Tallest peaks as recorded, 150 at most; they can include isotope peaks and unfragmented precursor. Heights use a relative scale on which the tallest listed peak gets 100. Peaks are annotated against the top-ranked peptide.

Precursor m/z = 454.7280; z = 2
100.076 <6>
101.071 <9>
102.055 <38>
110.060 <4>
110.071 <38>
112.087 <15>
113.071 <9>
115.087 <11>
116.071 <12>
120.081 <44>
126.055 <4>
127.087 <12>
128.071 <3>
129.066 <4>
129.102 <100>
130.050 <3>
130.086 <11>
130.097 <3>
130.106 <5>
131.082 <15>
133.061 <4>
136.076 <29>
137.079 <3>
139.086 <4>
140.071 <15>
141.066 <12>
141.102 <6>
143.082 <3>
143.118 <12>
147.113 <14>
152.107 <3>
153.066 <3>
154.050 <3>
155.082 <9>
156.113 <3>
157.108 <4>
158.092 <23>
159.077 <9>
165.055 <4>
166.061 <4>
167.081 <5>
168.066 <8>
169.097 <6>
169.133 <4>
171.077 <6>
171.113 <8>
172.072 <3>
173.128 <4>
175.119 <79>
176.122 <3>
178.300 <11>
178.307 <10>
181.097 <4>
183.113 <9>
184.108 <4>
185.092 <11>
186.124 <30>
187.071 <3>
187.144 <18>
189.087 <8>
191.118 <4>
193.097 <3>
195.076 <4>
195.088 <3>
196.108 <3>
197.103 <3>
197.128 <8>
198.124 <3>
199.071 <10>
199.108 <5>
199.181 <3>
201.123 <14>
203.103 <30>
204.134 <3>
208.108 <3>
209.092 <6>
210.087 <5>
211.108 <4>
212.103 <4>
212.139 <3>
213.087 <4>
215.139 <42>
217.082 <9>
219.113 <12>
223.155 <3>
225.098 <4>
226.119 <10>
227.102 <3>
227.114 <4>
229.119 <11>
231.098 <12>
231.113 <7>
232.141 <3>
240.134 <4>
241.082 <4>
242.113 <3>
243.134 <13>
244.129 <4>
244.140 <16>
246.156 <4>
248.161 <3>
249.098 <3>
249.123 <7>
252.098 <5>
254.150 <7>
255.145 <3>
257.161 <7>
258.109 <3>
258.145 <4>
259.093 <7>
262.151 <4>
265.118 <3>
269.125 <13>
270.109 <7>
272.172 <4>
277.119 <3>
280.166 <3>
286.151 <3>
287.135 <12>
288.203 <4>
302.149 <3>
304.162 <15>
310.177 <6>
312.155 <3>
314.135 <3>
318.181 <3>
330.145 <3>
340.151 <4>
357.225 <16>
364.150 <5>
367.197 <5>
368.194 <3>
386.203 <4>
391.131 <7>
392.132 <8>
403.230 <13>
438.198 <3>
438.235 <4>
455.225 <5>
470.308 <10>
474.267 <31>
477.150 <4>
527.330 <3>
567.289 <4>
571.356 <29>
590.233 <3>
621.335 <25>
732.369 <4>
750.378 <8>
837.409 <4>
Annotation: 175.119 [y1]; 120.081 [immonium F]; 102.055 [immonium E]; 474.267 [y4]; 621.335 [y5]; 158.092 [y1-NH3]; 304.162 [y2]; 112.087 [immonium R-NH3]; 131.082 [a2]; 403.230 [y3]; 141.066 [b2-H2O]; 287.135 [y2-NH3]; 159.077 [b2]; 750.378 [y6]; 270.109 [b3-H2O]; 364.150 [int. SEF]; 732.369 [y6-H2O]; 837.409 [y7]; 386.203 [y3-NH3]; 157.108 [y1-H2O]; 318.181 [int. FAV]; 286.151 [y2-H2O]; 176.122 [y1 isotope]
Proposed peptide: ASEFAVER
Confidence: very strong, 99%
Modified residues: none; Formula: C39H61N11O14; Matched intensity: 27%; Bond coverage: 7 of 7; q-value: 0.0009; Protein: Early endosome antigen 1 (O3P69_005725, A0AAW0U6T5); Organism: Scylla paramamosain; Order taken from the database: none

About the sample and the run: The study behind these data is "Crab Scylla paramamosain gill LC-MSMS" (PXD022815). The biological material was derived from Scylla paramamosain. Digestion: trypsin. Recorded with HCD fragmentation (instrument: Orbitrap Fusion Lumos).